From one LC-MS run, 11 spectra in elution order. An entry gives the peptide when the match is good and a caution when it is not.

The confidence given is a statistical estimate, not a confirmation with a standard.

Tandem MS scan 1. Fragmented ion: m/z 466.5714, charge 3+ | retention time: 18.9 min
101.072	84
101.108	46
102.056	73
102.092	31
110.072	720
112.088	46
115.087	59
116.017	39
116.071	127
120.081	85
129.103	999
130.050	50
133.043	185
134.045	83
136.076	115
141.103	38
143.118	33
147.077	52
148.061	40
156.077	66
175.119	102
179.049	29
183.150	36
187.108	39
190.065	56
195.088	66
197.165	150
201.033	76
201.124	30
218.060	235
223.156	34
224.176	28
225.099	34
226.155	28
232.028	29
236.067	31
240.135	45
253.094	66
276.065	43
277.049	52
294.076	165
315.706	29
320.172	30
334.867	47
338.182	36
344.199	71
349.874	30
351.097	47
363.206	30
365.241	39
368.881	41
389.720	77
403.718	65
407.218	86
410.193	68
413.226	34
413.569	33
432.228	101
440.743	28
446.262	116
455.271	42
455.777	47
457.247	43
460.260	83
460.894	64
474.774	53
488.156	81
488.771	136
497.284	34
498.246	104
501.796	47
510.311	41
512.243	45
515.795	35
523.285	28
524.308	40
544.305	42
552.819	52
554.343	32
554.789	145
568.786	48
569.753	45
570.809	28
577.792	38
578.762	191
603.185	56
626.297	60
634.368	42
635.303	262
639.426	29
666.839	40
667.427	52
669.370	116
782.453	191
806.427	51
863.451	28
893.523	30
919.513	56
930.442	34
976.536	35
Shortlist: {"KLGQRLVDHGC[+57.0215]D": "firm"}
Calculated mass: 1396.6881 Da
Precursor error: +3.0 ppm
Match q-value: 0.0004
Peak identities: 101.072 = Imm-Q; 101.108 = a1; 110.072 = Imm-H; 112.088 = Imm-R-NH3; 133.043 = Imm-C(cam); 134.045 = y1; 141.103 = b3-H2O 2+; 224.176 = b2-H2O; 276.065 = y2-H2O; 294.076 = y2; 351.097 = y3; 455.271 = internal-LGQR; 455.777 = b8 2+; 460.894 = prec-NH3 3+; 488.156 = y4; 515.795 = b9-NH3 2+; 524.308 = b9 2+; 544.305 = b10-NH3 2+; 552.819 = b10 2+; 569.753 = y10-H2O 2+; 578.762 = y10 2+; 603.185 = y5; 626.297 = y11-H2O 2+; 635.303 = y11 2+; 893.523 = b8-NH3

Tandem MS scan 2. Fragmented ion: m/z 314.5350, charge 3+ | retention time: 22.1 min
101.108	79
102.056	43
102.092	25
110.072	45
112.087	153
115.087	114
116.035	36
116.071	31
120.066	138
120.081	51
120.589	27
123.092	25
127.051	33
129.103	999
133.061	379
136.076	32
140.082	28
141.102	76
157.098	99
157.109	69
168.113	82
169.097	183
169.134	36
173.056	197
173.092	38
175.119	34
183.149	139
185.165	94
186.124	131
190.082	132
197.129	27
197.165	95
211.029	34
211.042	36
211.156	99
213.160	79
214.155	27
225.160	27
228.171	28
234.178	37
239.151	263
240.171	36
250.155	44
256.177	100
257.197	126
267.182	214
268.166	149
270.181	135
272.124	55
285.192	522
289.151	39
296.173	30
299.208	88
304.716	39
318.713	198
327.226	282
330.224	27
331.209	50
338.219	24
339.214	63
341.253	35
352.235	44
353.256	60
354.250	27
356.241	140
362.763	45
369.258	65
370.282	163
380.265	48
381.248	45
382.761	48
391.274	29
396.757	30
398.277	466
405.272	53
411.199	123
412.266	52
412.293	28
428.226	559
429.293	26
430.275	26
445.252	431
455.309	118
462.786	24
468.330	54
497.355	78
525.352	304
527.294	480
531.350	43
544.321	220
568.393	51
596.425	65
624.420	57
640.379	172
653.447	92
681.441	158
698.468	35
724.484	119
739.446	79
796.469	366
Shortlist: {"KGVLVRVGN": "firm"}
Calculated mass: 940.5818 Da
Precursor error: +1.5 ppm
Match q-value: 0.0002
Peak identities: 101.108 = a1; 112.087 = Imm-R-NH3; 116.035 = y1-NH3; 129.103 = internal-GV-CO; 133.061 = y1; 157.098 = internal-GV; 168.113 = b2-H2O; 169.097 = b2-NH3; 173.056 = y2-NH3; 185.165 = internal-VL-CO; 186.124 = b2; 190.082 = y2; 213.160 = internal-VL; 240.171 = b5-H2O 2+; 256.177 = internal-VR; 257.197 = a3; 267.182 = b3-H2O; 268.166 = b3-NH3; 270.181 = internal-GVL; 272.124 = y3-NH3; 285.192 = b3; 289.151 = y3; 318.713 = b6-NH3 2+; 327.226 = b6 2+; 369.258 = internal-LVR; 370.282 = a4; 380.265 = b4-H2O; 381.248 = b4-NH3; 396.757 = b8-NH3 2+; 398.277 = b4; 405.272 = b8 2+; 412.266 = internal-VRVG; 428.226 = y4-NH3; 445.252 = y4; 468.330 = internal-VLVR; 527.294 = y5-NH3; 544.321 = y5; 640.379 = y6-NH3; 653.447 = b6; 739.446 = y7-NH3; 796.469 = y8-NH3

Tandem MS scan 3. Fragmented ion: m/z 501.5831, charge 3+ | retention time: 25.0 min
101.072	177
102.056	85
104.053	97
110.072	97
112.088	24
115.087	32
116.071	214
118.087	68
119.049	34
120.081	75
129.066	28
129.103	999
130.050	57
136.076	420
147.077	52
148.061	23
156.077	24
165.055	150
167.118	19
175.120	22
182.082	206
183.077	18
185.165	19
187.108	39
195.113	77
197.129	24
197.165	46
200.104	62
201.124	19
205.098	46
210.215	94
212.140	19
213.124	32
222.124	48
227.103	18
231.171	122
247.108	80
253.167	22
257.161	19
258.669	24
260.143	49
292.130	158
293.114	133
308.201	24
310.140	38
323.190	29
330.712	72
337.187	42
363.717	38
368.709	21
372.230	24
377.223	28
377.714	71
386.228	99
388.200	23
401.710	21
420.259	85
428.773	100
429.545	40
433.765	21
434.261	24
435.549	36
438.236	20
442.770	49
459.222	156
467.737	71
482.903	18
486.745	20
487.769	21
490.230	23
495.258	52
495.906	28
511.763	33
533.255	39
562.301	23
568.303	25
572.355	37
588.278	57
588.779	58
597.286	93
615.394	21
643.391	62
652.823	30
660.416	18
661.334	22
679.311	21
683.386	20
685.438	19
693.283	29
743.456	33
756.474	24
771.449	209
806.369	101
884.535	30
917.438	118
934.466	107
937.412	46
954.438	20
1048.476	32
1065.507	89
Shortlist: {"KLRYEEDMKQY": "good"}
Calculated mass: 1501.7235 Da
Precursor error: +2.6 ppm
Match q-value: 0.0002
Peak identities: 101.072 = Imm-Q; 102.056 = Imm-E; 104.053 = Imm-M; 112.088 = Imm-R-NH3; 136.076 = Imm-Y; 182.082 = y1; 292.130 = y2-H2O; 293.114 = y2-NH3; 310.140 = y2; 337.187 = b5-NH3 2+; 388.200 = internal-MKQ; 401.710 = b6-NH3 2+; 438.236 = y3; 459.222 = b7-NH3 2+; 467.737 = b7 2+; 495.906 = prec-NH3 3+; 533.255 = b8 2+; 562.301 = internal-LRYE; 652.823 = b10-NH3 2+; 661.334 = b10 2+; 679.311 = y10-NH3 2+; 917.438 = b7-NH3; 934.466 = b7; 1048.476 = b8-NH3; 1065.507 = b8
Likely also present: KRSTVAQLV (2+, m/z 501.31): 118.087 = y1; 231.171 = y2; 572.355 = b5; 643.391 = b6; 771.449 = b7; 884.535 = b8

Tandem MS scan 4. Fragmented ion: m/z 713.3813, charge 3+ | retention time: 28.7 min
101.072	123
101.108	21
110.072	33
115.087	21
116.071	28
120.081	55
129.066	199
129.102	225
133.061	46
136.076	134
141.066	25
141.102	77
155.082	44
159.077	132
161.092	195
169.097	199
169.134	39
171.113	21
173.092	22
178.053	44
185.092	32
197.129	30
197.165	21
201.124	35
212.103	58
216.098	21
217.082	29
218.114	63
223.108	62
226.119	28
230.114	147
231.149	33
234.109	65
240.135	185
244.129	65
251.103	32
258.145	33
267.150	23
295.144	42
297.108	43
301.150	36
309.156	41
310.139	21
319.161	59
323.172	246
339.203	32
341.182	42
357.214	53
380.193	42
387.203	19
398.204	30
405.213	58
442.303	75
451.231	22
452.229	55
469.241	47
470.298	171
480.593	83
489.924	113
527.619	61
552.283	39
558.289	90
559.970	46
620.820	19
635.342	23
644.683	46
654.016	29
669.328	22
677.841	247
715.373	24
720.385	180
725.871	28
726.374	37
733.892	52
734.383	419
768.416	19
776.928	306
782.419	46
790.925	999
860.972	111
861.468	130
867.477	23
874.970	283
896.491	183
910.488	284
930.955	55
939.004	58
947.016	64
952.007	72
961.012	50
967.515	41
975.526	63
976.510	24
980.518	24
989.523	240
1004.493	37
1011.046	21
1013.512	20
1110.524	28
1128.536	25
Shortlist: {"KQWRDGRGAGQNIIPAATGAA": "good"}
Calculated mass: 2137.1141 Da
Precursor error: +3.7 ppm
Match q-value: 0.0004
Peak identities: 101.072 = Imm-Q; 101.108 = a1; 120.081 = b2-H2O 2+; 129.066 = internal-GA; 141.066 = internal-TG-H2O; 141.102 = internal-PA-CO; 155.082 = internal-AT-H2O; 159.077 = internal-TG; 161.092 = y2; 169.097 = internal-PA; 173.092 = internal-AT; 212.103 = internal-ATG-H2O; 218.114 = y3; 226.119 = internal-AAT-H2O; 230.114 = internal-ATG; 240.135 = b2-NH3; 244.129 = internal-AAT; 301.150 = y4-H2O; 319.161 = y4; 341.182 = internal-PAAT; 398.204 = internal-PAATG; 469.241 = internal-PAATGA; 558.289 = y7; 620.820 = b11 2+; 669.328 = b12-NH3 2+; 677.841 = b12 2+; 725.871 = b13-NH3 2+; 726.374 = b13-NH3 2+ iso1; 734.383 = b13 2+; 782.419 = b14-NH3 2+; 790.925 = b14 2+; 874.970 = b16 2+; 910.488 = b17 2+; 952.007 = b18-H2O 2+; 961.012 = b18 2+; 980.518 = b19-H2O 2+; 989.523 = b19 2+

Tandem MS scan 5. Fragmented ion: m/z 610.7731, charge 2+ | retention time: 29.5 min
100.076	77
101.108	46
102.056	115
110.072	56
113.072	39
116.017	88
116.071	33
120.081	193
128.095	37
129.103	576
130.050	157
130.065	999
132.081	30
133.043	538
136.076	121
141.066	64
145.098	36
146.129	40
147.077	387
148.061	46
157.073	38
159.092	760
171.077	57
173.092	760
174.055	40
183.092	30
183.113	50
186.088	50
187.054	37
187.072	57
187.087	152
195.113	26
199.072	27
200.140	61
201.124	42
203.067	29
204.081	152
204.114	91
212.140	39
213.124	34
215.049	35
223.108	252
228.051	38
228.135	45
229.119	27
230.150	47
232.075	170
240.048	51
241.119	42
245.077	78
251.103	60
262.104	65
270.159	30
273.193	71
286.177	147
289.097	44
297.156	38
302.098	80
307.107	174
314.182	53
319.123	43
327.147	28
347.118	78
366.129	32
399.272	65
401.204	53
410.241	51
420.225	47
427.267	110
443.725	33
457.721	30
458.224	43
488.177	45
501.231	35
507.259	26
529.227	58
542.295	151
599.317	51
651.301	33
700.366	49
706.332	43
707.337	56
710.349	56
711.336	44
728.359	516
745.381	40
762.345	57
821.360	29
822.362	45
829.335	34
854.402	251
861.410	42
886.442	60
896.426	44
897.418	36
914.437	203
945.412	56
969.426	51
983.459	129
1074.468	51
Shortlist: {"KANIDGEWC[+57.0215]AG": "firm"}
Calculated mass: 1219.5292 Da
Precursor error: +2.0 ppm
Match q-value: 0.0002
Peak identities: 101.108 = a1; 102.056 = Imm-E; 133.043 = Imm-C(cam); 147.077 = y2; 159.092 = Imm-W; 183.113 = b2-NH3; 200.140 = b2; 289.097 = y3-H2O; 297.156 = b3-NH3; 302.098 = internal-DGE; 307.107 = y3; 314.182 = b3; 399.272 = a4; 410.241 = b4-NH3; 427.267 = b4; 457.721 = b8 2+; 488.177 = internal-DGEW; 529.227 = b9-NH3 2+; 542.295 = b5; 599.317 = b6; 700.366 = a7; 710.349 = b7-H2O; 711.336 = b7-NH3; 728.359 = b7; 886.442 = a8; 896.426 = b8-H2O; 897.418 = b8-NH3; 914.437 = b8; 1074.468 = b9

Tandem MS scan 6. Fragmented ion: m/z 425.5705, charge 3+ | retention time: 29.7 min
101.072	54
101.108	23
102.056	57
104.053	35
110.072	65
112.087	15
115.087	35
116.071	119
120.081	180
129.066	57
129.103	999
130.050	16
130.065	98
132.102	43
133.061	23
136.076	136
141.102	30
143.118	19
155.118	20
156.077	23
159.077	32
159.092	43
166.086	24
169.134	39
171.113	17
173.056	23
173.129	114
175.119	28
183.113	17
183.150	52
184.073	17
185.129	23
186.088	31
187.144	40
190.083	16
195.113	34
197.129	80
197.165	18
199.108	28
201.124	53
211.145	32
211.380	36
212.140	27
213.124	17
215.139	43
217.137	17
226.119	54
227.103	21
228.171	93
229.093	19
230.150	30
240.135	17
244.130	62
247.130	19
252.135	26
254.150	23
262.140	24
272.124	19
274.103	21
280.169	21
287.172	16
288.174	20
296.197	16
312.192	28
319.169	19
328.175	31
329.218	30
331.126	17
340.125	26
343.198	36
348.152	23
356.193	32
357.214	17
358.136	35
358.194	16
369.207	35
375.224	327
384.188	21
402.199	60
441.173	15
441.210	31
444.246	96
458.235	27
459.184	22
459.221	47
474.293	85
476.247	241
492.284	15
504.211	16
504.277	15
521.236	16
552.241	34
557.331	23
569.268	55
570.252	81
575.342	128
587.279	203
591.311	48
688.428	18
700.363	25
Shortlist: {"KTGDGQITVKDL": "firm"}
Calculated mass: 1273.6878 Da
Precursor error: +1.5 ppm
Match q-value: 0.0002
Peak identities: 101.072 = Imm-Q; 101.108 = a1; 132.102 = y1; 212.140 = b2-H2O; 213.124 = b2-NH3; 230.150 = b2; 247.130 = y2; 274.103 = internal-TGD; 287.172 = b3; 288.174 = y5 2+; 329.218 = internal-TVK; 331.126 = internal-TGDG; 343.198 = internal-QIT; 357.214 = y3-H2O; 358.136 = internal-GDGQ; 358.194 = y3-NH3; 375.224 = y3; 384.188 = b4-H2O; 402.199 = b4; 441.210 = b5-H2O; 444.246 = internal-TVKD; 459.221 = b5; 474.293 = y4; 557.331 = y5-H2O; 569.268 = b6-H2O; 570.252 = b6-NH3; 575.342 = y5; 587.279 = b6; 688.428 = y6; 700.363 = b7

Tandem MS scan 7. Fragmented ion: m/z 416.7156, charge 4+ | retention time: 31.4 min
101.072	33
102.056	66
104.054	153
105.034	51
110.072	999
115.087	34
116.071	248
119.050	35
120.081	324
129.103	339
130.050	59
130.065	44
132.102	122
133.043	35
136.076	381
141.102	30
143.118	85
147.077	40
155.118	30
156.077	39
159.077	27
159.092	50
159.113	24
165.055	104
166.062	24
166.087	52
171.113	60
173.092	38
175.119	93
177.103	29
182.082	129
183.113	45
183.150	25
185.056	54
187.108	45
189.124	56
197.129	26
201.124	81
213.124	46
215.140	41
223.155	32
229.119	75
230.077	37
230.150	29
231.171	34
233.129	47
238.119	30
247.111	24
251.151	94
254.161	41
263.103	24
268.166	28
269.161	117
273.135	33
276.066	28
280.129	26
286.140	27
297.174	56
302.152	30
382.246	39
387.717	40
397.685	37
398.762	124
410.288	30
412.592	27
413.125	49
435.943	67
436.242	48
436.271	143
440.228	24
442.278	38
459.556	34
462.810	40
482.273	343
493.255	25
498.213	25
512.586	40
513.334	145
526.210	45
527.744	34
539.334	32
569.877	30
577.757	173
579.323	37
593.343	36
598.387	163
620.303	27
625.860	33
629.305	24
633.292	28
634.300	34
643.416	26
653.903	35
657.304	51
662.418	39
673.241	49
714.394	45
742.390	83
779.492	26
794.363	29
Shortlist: unidentified

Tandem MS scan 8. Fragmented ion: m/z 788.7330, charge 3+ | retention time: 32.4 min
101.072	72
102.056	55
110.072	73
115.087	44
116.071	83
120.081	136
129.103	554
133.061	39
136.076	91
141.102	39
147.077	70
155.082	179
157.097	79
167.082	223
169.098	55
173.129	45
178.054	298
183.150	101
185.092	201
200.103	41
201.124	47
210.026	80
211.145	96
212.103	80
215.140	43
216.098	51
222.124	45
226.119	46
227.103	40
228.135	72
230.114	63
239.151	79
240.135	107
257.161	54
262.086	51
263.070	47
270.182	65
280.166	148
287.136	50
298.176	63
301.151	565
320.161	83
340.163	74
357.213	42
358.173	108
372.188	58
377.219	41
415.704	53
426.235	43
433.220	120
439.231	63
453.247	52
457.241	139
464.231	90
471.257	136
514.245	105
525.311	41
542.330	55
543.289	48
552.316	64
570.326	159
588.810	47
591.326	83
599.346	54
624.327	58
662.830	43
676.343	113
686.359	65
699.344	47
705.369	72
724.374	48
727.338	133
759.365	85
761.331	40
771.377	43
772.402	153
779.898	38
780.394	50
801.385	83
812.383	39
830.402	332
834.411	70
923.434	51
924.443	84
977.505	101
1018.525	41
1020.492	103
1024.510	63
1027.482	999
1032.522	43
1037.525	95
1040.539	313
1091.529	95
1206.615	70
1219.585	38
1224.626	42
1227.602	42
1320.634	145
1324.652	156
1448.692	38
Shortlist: {"KSQAGASEAPLPSIPEDRASAPGGA": "good"}
Calculated mass: 2363.1717 Da
Precursor error: +2.3 ppm
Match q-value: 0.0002
Peak identities: 101.072 = Imm-Q; 102.056 = Imm-E; 147.077 = y2; 200.103 = internal-AGA; 212.103 = internal-PGG; 216.098 = internal-GAS; 226.119 = internal-APG; 230.114 = internal-ASA; 280.166 = internal-LPS-H2O; 287.136 = internal-SQA; 298.176 = internal-LPS; 301.151 = y4; 372.188 = y5; 415.704 = b9 2+; 464.231 = b10 2+; 514.245 = y11 2+; 543.289 = b6; 662.830 = y14 2+; 686.359 = y8; 759.365 = b8; 801.385 = y9; 812.383 = b9-H2O; 830.402 = b9; 1027.482 = y11; 1032.522 = b21 2+; 1040.539 = b11; 1206.615 = b13-H2O; 1224.626 = b13; 1227.602 = y13; 1324.652 = y14

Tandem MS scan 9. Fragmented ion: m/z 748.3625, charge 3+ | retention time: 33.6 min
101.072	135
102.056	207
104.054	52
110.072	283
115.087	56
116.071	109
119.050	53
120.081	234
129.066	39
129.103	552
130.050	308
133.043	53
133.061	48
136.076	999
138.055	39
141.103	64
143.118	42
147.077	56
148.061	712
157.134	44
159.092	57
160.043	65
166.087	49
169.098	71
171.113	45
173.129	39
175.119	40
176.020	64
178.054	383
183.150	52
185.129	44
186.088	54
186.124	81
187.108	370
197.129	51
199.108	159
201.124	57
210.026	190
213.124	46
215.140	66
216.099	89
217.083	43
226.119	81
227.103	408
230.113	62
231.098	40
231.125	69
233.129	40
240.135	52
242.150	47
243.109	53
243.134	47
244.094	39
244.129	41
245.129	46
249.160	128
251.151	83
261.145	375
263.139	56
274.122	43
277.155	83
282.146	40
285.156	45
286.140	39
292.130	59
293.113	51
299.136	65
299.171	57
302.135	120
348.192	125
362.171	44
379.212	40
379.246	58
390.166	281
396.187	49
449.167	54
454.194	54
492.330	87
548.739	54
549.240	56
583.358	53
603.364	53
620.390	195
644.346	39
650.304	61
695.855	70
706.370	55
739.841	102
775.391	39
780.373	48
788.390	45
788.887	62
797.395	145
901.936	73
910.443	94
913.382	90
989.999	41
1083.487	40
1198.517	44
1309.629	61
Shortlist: {"KLHIQPSNMSNQNTPEYLE": "good"}
Calculated mass: 2242.0688 Da
Precursor error: -1.4 ppm
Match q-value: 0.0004
Peak identities: 101.072 = Imm-Q; 102.056 = Imm-E; 104.054 = Imm-M; 110.072 = Imm-H; 130.050 = y1-H2O; 136.076 = Imm-Y; 148.061 = y1; 243.134 = y2-H2O; 261.145 = y2; 299.136 = internal-PSN; 379.212 = internal-HIQ; 379.246 = b3; 390.166 = internal-PEY; 492.330 = b4; 603.364 = b5-NH3; 620.390 = b5; 650.304 = y5; 788.390 = b14-H2O 2+; 788.887 = b14-NH3 2+; 797.395 = b14 2+; 901.936 = b16-NH3 2+; 910.443 = b16 2+

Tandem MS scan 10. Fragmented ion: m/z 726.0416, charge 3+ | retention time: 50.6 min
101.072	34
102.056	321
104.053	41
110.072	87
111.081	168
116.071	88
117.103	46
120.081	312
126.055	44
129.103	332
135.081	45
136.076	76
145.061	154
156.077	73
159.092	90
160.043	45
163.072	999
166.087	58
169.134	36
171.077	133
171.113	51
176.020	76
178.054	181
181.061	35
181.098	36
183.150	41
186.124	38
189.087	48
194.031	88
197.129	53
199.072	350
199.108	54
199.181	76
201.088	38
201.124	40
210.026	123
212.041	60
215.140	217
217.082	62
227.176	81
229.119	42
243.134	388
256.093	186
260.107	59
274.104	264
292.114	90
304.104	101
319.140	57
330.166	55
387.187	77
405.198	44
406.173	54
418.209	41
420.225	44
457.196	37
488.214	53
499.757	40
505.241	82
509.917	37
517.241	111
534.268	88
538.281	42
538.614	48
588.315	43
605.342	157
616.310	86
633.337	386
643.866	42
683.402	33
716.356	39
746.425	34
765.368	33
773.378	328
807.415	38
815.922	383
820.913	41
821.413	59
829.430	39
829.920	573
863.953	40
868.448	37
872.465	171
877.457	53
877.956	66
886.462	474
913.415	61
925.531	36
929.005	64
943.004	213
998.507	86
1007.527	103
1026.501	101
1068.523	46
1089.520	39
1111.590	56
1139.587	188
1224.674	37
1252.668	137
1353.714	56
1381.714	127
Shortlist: {"KSGFNVPTEEWRNIILESG": "firm"}
Calculated mass: 2175.0960 Da
Precursor error: +3.2 ppm
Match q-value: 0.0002
Peak identities: 102.056 = Imm-E; 120.081 = Imm-F; 145.061 = y2-H2O; 159.092 = Imm-W; 163.072 = y2; 169.134 = internal-VP-CO; 189.087 = internal-ES-CO; 197.129 = internal-VP; 199.072 = internal-ES-H2O; 199.108 = b2-NH3; 199.181 = internal-II-CO; 215.140 = internal-LE-CO; 217.082 = internal-ES; 227.176 = internal-II; 243.134 = internal-LE; 274.104 = y3-H2O; 292.114 = y3; 319.140 = internal-GFN; 330.166 = internal-LES; 387.187 = y4-H2O; 405.198 = y4; 406.173 = internal-SGFN; 418.209 = internal-GFNV; 420.225 = b4; 457.196 = internal-PTEE; 517.241 = b5-NH3; 534.268 = b5; 605.342 = a6; 616.310 = b6-NH3; 633.337 = b6; 716.356 = b12 2+; 773.378 = b13 2+; 820.913 = b14-H2O 2+; 821.413 = b14-NH3 2+; 829.920 = b14 2+; 877.457 = b15-H2O 2+; 877.956 = b15-NH3 2+; 886.462 = b15 2+; 943.004 = b16 2+; 1007.527 = b17 2+; 1089.520 = b10

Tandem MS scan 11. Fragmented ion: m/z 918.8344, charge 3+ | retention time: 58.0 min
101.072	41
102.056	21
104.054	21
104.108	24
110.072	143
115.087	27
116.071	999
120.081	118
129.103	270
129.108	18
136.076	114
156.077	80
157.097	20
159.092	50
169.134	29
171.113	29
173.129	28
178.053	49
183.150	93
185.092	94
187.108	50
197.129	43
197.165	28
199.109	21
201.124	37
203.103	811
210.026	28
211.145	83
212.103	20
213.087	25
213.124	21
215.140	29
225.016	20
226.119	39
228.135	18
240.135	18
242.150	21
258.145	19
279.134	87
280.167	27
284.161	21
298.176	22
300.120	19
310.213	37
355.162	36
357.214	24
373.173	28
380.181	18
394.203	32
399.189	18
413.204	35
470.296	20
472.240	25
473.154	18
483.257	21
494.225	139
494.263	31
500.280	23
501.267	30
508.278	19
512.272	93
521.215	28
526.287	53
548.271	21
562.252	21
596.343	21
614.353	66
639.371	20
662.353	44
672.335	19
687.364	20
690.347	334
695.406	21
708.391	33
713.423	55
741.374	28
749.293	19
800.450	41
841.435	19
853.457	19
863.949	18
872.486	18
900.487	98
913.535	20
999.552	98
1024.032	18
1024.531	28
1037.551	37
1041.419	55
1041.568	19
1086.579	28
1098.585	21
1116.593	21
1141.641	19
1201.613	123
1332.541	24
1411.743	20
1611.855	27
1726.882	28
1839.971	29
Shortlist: {"KYSDPVPLVSDPLSLDIKIDGSLVSP": "firm"}
Calculated mass: 2753.4739 Da
Precursor error: +2.7 ppm
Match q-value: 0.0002
Peak identities: 116.071 = y1; 136.076 = Imm-Y; 169.134 = internal-PV-CO; 173.129 = internal-LS-CO; 183.150 = internal-PL-CO; 185.092 = y2-H2O; 187.108 = internal-VS; 197.129 = internal-PV; 201.124 = internal-LS; 203.103 = y2; 211.145 = internal-PL; 213.087 = internal-DP; 240.135 = internal-GSL-H2O; 258.145 = internal-GSL; 280.167 = internal-PLS-H2O; 284.161 = y3-H2O; 298.176 = internal-PLS; 300.120 = internal-SDP; 310.213 = internal-VPL; 357.214 = internal-DIK; 373.173 = internal-IDGS; 394.203 = b7 2+; 399.189 = internal-SDPV; 413.204 = internal-SDPL; 470.296 = internal-LDIK; 494.225 = b4; 500.280 = b9 2+; 512.272 = internal-PLVSD; 526.287 = internal-PLSLD; 639.371 = internal-PLSLDI; 662.353 = a6; 672.335 = b6-H2O; 690.347 = b6; 741.374 = b14-NH3 2+; 863.949 = b16 2+; 872.486 = a8; 900.487 = b8; 999.552 = b9; 1086.579 = b10; 1098.585 = b20 2+; 1201.613 = b11; 1411.743 = b13; 1611.855 = b15; 1726.882 = b16; 1839.971 = b17

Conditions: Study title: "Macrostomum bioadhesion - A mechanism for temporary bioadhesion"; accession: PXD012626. Sample: Macrostomum lignano. The study identifies the proteins behind temporary adhesion in the flatworm Macrostomum lignano. Adhesive footprints from intact and tail-amputated worms, deglycosylated tail tissue, and lectin PNA pull-downs with blocked-lectin controls were analysed by LC-MS/MS after digestion with different proteases. Conditions of this sample: strain: DV1; material: tail tissue; extract: deglycosylated. For digestion, Lys-N was used. Instrument and fragmentation method: Q Exactive, HCD.